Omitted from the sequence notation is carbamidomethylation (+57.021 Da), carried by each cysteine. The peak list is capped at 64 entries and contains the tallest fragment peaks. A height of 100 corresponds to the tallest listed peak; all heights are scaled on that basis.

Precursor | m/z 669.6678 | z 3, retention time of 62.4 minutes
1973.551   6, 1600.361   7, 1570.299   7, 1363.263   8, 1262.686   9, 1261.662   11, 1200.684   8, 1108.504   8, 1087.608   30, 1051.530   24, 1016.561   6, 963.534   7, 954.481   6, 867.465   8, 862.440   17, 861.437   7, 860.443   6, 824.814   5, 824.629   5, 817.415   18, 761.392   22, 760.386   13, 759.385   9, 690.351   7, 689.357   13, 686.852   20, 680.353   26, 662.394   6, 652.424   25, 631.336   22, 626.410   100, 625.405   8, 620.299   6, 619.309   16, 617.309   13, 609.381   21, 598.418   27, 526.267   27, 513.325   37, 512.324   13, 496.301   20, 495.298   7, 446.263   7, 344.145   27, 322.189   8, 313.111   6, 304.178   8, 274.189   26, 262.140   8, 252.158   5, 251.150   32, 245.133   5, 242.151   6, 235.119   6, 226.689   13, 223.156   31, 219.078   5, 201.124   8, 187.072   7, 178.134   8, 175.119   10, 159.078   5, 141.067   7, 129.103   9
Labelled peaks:
- y1 +R, 175.119
- y2 +F, 322.189
- y5 +PFN, 680.353
- y6 +H, 817.415
- y7 +H, 954.481
- y8 +P, 1051.530
- y8(2+), 526.267
- y10 +PL, 1261.662
- y10(2+), 631.336
- b2 +AD, 187.072
- y2-18, 304.178
- y11-17(2+), 686.852
- b4-18, 313.111
- a2, 159.078
Rank 1: ADSGSSLQPLPHHPFNFR
Confidence: fairly confident, 90%
Alternative assignments: -
Mods: none
Chemical formula: C90H131N27O26
Theoretical neutral mass: 2005.9759 Da
Explained intensity: 22%
Cleavages seen: 8 of 17
Protein match: Histone-lysine N-methyltransferase PRDM16 (PRDM16, Q9HAZ2)
Protein positions: 916-933
Taxon: Homo sapiens
Measured neutral mass: 2005.982 Da
Order not shown by the fragments: A1-D2, S3-Q8, P9-L10, P14-N16
Probably mixed in: HLAGLGLTEAIDK (2+, m/z 669.37): b2 251.150, y2 262.140, y4 446.263, b10 963.534, y10 1016.561, y11 1087.608, y12 1200.684

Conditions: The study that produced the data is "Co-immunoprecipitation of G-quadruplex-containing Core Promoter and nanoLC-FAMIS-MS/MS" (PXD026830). Organism of origin: Homo sapiens. Proteolytic enzyme: trypsin. Spectra were recorded on Orbitrap Exploris 480 using HCD fragmentation.